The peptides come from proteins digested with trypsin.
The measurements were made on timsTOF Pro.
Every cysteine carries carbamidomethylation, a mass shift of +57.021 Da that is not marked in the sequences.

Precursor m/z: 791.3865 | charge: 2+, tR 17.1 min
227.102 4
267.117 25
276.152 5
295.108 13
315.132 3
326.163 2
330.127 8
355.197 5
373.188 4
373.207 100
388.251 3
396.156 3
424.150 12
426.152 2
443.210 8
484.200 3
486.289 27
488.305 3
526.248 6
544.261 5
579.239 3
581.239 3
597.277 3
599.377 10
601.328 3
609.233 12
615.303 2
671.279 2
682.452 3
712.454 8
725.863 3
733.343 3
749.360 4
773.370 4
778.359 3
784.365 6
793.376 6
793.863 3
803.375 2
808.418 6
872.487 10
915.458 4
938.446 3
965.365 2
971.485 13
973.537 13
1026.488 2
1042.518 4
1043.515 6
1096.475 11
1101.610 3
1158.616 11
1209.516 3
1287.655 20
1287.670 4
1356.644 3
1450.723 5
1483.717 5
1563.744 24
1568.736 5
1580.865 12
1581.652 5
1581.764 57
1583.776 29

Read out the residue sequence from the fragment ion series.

The uncharged mass of the precursor at m/z 791.3865 (2+) is 1580.758 Da.

y series, reading in from the C-terminus, initial value water plus a proton (19.018):
y2 276.152: +257.134 = a mass that would fit A + W, or E + K, or R + T
y3 373.207: +97.055 = P
y4 486.289: +113.082 = L/I
y5 599.377: +113.088 = L/I
y6 712.454: +113.077 = L/I
y7 872.487: +160.033 = C(+57.02)
y8 973.537: +101.050 = T
y9 1101.610: +128.073 = Q
y10 1158.616: +57.006 = G
y11 1287.655: +129.039 = E
y12 1450.723: +163.068 = Y
End of the y ladder to MH+: 131.04 = M

The b-ion series, read from the N-terminus, with a start of 1.007 (one proton):
b2 295.108: +294.101 = a mass that would fit F + M(+15.99), or M + Y
b3 424.150: +129.042 = E
b5 609.233: +185.083 = a mass that would fit A + N, or G + Q
b 1096.475: +487.242 = an unresolved gap

The steps fix MYEGQTCLLLP{257.134}, where a mass stands for residues that they leave open. Any L could be I.

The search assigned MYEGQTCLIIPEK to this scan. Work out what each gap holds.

Gap 257.134 -> EK (257.138)
Peptide mass: 1580.758 Da (calculated).

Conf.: very high, 99%
Fragment ions: int PE 227.102, a2 267.117, y2 276.152, b2 295.108, y3-H2O 355.197, y3 373.207, a3 396.156, b3 424.150, y4 486.289, a5 581.239, y5 599.377, b5 609.233, y6 712.454, y12^2 725.863, y7 872.487, y8 973.537, b9 1096.475, y9 1101.610, y10 1158.616, y11 1287.655, y12 1450.723, prec 1581.764